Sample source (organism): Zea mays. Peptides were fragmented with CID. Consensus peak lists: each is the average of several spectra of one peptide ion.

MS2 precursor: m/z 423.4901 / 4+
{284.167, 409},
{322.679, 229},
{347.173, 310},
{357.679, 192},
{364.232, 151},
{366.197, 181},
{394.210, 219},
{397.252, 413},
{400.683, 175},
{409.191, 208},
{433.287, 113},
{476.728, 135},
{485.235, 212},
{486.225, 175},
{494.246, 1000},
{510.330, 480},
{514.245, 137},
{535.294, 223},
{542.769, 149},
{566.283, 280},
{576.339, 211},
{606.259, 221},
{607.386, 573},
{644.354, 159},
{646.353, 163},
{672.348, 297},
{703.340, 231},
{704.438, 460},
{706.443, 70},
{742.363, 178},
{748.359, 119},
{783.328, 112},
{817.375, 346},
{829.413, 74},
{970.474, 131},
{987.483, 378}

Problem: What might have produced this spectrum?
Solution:
1. GLNHLHSLDPPLIHK	almost certain, 99%

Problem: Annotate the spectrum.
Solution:
284.167: y2
364.232: internal LIH
397.252: y3
485.235: b9-H2O^2+
494.246: b9^2+
510.330: y4
535.294: b5
542.769: b10^2+
607.386: y5
644.354: a6
672.348: b6
704.438: y6
742.363: b7-NH3
970.474: b9-NH3
987.483: b9